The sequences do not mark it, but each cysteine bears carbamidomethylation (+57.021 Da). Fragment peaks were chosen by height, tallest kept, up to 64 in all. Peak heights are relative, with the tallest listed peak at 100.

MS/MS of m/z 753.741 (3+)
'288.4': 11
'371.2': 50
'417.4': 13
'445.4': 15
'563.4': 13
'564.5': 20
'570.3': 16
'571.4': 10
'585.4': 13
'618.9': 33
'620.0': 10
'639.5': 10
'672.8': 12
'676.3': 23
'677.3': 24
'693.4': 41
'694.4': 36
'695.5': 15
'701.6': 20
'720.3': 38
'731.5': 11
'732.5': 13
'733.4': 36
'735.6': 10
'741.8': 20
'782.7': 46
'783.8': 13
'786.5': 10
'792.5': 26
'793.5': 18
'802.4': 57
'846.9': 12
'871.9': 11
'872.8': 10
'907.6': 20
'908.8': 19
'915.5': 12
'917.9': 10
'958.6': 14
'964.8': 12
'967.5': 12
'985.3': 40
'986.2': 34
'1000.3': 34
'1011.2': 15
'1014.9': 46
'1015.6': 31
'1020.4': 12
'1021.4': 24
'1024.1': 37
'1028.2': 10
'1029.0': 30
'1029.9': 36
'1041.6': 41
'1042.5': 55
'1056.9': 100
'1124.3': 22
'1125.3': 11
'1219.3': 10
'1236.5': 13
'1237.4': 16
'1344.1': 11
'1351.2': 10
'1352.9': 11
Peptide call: VILVDDMIDTAGTITNAANALK (90%)
Formula: C97H167N25O34S
Monoisotopic mass: 2258.1828 Da
Intensity explained: 25%
Cleavages seen: 10 of 21
Source protein: Ribose-phosphate pyrophosphokinase (prs_2, A0A136WBG1)
Taxon: Anaerotignum neopropionicum
Order taken from the database: V1-I2, D5-M7, I8-T13, N16-A18, N19-A20
Fragment ions:
'288.4': 11 none
'371.2': 50 none
'417.4': 13 none
'445.4': 15 y4
'563.4': 13 none
'564.5': 20 none
'570.3': 16 y6-NH3
'571.4': 10 none
'585.4': 13 none
'618.9': 33 none
'620.0': 10 none
'639.5': 10 none
'672.8': 12 b13++
'676.3': 23 none
'677.3': 24 none
'693.4': 41 none
'694.4': 36 none
'695.5': 15 none
'701.6': 20 y7
'720.3': 38 b14-H2O++
'731.5': 11 none
'732.5': 13 none
'733.4': 36 none
'735.6': 10 none
'741.8': 20 none
'782.7': 46 none
'783.8': 13 none
'786.5': 10 b7
'792.5': 26 none
'793.5': 18 none
'802.4': 57 y8
'846.9': 12 none
'871.9': 11 none
'872.8': 10 none
'907.6': 20 none
'908.8': 19 none
'915.5': 12 y9
'917.9': 10 y18++
'958.6': 14 none
'964.8': 12 none
'967.5': 12 y19++
'985.3': 40 none
'986.2': 34 none
'1000.3': 34 b20++
'1011.2': 15 none
'1014.9': 46 none
'1015.6': 31 none
'1020.4': 12 none
'1021.4': 24 none
'1024.1': 37 y20++
'1028.2': 10 none
'1029.0': 30 none
'1029.9': 36 none
'1041.6': 41 none
'1042.5': 55 none
'1056.9': 100 b21++
'1124.3': 22 none
'1125.3': 11 none
'1219.3': 10 none
'1236.5': 13 none
'1237.4': 16 none
'1344.1': 11 none
'1351.2': 10 none
'1352.9': 11 none

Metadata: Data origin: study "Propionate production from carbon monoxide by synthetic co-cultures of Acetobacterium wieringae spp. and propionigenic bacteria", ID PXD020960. The study covers Acetobacterium wieringae and Anaerotignum neopropionicum DSM 3847. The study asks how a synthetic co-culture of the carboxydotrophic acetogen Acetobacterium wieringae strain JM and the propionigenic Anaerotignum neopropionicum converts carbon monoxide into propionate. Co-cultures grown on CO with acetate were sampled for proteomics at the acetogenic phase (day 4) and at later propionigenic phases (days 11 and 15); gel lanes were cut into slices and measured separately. Sample conditions: strain: Acetobacterium wieringae strain JM + Anaerotignum neopropionicum DSM 3847; material: cell pellet; treatment: carbon monoxide with 20 mM acetate; medium: basal medium with 1 mM formate, 0.1 g/L yeast extract, 20 mM acetate, CO/N2/CO2 (50:30:20) headspace; time: day 15; extract: SDS lysate, in-gel trypsin digest; fraction: gel slice 1. Proteins were proteolysed with trypsin. The measurements used LTQ Orbitrap as the mass spectrometer and CID for fragmentation. Low-resolution MS/MS; allow 0.5 m/z on fragment masses.